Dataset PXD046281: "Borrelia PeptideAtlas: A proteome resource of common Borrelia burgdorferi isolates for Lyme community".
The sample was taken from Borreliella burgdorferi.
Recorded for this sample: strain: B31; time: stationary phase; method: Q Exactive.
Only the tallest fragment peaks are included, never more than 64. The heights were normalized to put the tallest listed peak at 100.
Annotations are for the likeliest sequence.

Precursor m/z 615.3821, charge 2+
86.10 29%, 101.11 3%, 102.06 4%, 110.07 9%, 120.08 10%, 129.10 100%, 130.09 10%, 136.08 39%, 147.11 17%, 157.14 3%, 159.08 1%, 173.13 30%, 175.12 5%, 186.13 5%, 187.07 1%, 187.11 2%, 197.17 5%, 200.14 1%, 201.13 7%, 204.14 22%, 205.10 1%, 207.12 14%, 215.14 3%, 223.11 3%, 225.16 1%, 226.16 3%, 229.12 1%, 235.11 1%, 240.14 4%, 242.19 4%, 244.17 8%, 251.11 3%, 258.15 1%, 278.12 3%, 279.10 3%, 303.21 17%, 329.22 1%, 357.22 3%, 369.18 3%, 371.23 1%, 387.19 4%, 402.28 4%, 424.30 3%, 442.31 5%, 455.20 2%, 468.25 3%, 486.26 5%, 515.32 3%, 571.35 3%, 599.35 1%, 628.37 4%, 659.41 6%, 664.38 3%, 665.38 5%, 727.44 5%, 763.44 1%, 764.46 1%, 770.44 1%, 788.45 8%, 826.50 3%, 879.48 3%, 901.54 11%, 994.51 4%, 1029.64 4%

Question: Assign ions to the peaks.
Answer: 147.11 -> y1; 244.17 -> y2; 788.45 -> y7; 901.54 -> y8; 1029.64 -> y9; 515.32 -> y9^2+; 201.13 -> b2; 329.22 -> b3; 442.31 -> b4; 129.10 -> y1-H2O; 130.09 -> y1-NH3; 226.16 -> y2-H2O; 770.44 -> y7-H2O; 424.30 -> b4-H2O; 173.13 -> a2; 357.22 -> internal-LKN(+0.98); 86.10 -> imm L/I; 101.11 -> imm K

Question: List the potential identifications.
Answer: ISKLKN(+0.98)TISPK, confident, 99%